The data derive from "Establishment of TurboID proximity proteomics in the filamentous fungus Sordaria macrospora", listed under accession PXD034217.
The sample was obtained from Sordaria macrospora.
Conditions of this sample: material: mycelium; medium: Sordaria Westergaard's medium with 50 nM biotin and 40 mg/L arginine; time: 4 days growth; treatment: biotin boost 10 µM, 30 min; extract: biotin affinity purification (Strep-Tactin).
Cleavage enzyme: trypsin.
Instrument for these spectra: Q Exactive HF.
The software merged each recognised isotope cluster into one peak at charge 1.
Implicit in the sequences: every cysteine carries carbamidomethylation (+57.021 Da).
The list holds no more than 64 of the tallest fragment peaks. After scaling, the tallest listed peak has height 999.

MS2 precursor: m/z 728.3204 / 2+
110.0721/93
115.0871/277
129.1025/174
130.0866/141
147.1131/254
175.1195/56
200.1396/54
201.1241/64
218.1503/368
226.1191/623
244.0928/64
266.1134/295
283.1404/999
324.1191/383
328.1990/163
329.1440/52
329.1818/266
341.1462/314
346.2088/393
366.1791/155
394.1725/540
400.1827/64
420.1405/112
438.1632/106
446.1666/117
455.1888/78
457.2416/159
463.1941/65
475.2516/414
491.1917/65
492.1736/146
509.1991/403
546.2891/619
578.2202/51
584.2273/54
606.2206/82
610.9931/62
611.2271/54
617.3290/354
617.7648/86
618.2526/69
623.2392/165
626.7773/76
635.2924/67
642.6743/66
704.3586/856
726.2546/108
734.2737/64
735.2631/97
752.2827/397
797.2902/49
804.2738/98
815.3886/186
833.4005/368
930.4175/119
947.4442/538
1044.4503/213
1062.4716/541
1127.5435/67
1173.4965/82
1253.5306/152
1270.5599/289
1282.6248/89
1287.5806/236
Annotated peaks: [(129.1025, "y1-H2O"), (130.0866, "y1-NH3"), (147.1131, "y1"), (200.1396, "y2-H2O"), (201.1241, "y2-NH3"), (218.1503, "y2"), (226.1191, "PQ internal"), (244.0928, "QD internal"), (266.1134, "b3"), (283.1404, "GPQ internal"), (328.1990, "y3-H2O"), (329.1440, "AEQ internal"), (329.1818, "y3-NH3"), (341.1462, "PQD internal"), (346.2088, "y3"), (366.1791, "a4"), (394.1725, "b4"), (400.1827, "AAEQ internal"), (455.1888, "PQDN internal"), (457.2416, "y4-H2O"), (475.2516, "y4"), (491.1917, "b5-H2O"), (492.1736, "b5-NH3"), (509.1991, "b5"), (546.2891, "y5"), (584.2273, "PQDNE internal"), (606.2206, "b6-NH3"), (617.3290, "y6"), (623.2392, "b6"), (635.2924, "y12-H2O(2+)"), (704.3586, "y7"), (734.2737, "b7-H2O"), (735.2631, "b7-NH3"), (752.2827, "b7"), (815.3886, "y8-H2O"), (833.4005, "y8"), (930.4175, "y9-NH3"), (947.4442, "y9"), (1062.4716, "y10"), (1173.4965, "y11-NH3"), (1270.5599, "y12-NH3"), (1287.5806, "y12")]
Suggested sequence: (pyro)-QGPQDNESAAEQAK (prob. 99%)
Modifications: cyclisation to pyroglutamate on the N-terminus | Chemical formula: C58H90N18O26 | Precursor error: -0.8 ppm | Matched intensity: 82% | Bond coverage: 12 of 13 | Protein: Uncharacterized protein (SMACR_00823, A0A8S9A2A6) | Position in protein: 314-327 | Observed mass: 1454.626 Da | Order not shown by the fragments: Q1-G2